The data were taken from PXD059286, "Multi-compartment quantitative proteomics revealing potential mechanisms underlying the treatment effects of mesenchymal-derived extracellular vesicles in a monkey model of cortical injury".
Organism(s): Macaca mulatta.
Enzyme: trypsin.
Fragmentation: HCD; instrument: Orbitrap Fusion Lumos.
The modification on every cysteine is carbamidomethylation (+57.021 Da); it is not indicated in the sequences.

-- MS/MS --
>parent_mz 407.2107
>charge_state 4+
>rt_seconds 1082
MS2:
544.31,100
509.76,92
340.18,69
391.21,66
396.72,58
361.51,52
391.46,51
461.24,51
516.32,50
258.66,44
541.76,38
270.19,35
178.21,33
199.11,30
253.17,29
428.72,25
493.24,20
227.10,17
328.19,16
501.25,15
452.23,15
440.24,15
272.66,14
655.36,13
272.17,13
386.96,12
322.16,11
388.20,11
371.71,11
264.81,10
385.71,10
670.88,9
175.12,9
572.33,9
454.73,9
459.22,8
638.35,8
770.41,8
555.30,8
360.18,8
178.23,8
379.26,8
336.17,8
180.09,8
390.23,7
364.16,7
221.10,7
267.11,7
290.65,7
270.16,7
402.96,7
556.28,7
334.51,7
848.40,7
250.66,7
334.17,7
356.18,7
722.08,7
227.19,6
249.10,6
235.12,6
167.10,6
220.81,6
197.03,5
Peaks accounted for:
| m/z | ion |
|---|---|
| 175.12 | y1 |
| 272.17 | y2 |
| 572.33 | y5 |
| 360.18 | y6++ |
| 428.72 | y7++ |
| 493.24 | y8++ |
| 541.76 | y9++ |
| 361.51 | y9+++ |
| 270.19 | b2 |
| 544.31 | b4 |
| 272.66 | b4++ |
| 770.41 | b6 |
| 385.71 | b6++ |
| 555.30 | y5-NH3 |
| 655.36 | y6-CH4SO |
| 328.19 | y6-CH4SO++ |
| 396.72 | y7-CH4SO++ |
| 461.24 | y8-CH4SO++ |
| 509.76 | y9-CH4SO++ |
| 253.17 | b2-NH3 |
| 390.23 | b3-NH3 |
| 379.26 | a3 |
| 516.32 | a4 |
| 391.21 | parent-CH4SO++++ |
| 402.96 | parent-NH3++++ |
| 364.16 | internal HPE |
| 391.46 | parent-CH4SO++++ isotope |
Proposed peptide: IRHHPEHM[Oxidation]SGRPR
Estimated confidence: very high, 99%
Modifications: oxidation on M8 | Chemical formula: C67H108N28O18S | Theoretical neutral mass: 1624.8117 Da | Precursor mass error: +1.2 ppm | Species: Macaca mulatta | Order not fixed by the main ion series: I1-R2, S9-R11